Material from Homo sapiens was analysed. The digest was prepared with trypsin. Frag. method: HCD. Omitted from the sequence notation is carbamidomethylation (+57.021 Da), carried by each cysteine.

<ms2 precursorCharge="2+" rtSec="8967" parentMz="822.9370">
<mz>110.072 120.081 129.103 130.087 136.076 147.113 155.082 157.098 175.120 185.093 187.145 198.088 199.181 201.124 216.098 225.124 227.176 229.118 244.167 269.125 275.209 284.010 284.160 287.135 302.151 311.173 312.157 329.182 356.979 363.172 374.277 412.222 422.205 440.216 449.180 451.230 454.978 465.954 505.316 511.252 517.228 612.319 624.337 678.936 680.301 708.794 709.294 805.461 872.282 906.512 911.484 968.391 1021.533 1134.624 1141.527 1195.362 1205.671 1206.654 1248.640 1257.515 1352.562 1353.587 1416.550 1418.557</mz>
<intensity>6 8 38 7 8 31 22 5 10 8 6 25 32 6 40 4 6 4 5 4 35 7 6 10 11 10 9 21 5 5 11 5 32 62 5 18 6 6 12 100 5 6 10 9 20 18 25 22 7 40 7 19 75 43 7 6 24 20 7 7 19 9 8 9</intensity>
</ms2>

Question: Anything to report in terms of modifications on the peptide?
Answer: Yes: cyclisation to pyroglutamate on the N-terminus.

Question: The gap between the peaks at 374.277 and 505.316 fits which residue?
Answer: The observed gap, 131.039, agrees with the residue mass of methionine (M), 131.040.

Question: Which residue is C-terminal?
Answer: Residue: lysine (K).

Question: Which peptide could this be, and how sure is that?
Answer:
1. [-17.0265]-QLSQALDTSNVMVKK [99%]

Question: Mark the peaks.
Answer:
ion	m/z
b5	511.252
y9	1021.533
b4	440.216
y10	1134.624
y8	906.512
internal-SQ	216.098
y1-H2O	129.103
y2	275.209
b4-H2O	422.205
y1	147.113
internal-SQ-H2O	198.088
y11	1205.671
y7	805.461
internal-LSQ	329.182
y4	505.316
y3	374.277
internal-LSQ-H2O	311.173
internal-SQA	287.135
b6	624.337
b3	312.157
y1-NH3	130.087
internal-LS	201.124
a3	284.160
a4	412.222
internal-LD	229.118
internal-SQA-H2O	269.125
b2	225.124

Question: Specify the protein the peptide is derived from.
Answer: Inverted formin-2 (INF2, Q27J81), residues 127 to 141.